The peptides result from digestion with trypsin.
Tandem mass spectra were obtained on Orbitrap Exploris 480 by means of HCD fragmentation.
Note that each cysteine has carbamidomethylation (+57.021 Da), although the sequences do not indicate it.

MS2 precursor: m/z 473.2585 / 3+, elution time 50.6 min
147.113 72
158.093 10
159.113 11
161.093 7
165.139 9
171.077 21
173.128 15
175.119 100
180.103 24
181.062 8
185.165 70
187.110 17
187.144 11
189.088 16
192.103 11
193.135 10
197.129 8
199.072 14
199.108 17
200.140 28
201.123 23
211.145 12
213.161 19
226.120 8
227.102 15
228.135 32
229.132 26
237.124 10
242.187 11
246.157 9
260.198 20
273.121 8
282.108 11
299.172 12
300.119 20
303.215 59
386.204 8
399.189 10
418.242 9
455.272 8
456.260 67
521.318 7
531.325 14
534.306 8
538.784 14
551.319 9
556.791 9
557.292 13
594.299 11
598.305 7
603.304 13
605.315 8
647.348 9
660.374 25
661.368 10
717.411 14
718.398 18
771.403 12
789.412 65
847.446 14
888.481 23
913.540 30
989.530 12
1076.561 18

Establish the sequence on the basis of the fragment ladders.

Precursor m/z 473.2585 at 3+ works out to 1416.754 Da neutral mass.

Reading from the C-terminal end, the y series starts at water plus a proton (19.018):
y1 175.119: +156.101 = R
y2 303.215: +128.096 = K
y3 418.242: +115.027 = D
y4 531.325: +113.083 = L/I
y5 660.374: +129.049 = E
y6 789.412: +129.038 = E
y7 888.481: +99.069 = V
y8 989.530: +101.049 = T
y9 1076.561: +87.031 = S
Difference between MH+ and the last y ion: 341.20 = a gap (residues unknown)

These steps get as far as <gap 341.20>STVEELDKR, leaving the gaps open. I and L are not distinguished.

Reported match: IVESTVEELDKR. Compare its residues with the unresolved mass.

IVE accounts for the 341.20 gap (calc. 341.195).
The whole peptide comes to 1416.746 Da, against 1416.754 measured.

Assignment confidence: 99%
Peak assignments: {"175.119": "y1", "303.215": "y2", "418.242": "y3", "531.325": "y4", "660.374": "y5", "789.412": "y6", "888.481": "y7", "989.530": "y8", "1076.561": "y9", "538.784": "y9++", "603.304": "y10++", "213.161": "b2", "158.093": "y1-NH3", "771.403": "y6-H2O", "386.204": "y6-H2O++", "594.299": "y10-H2O++", "185.165": "a2"}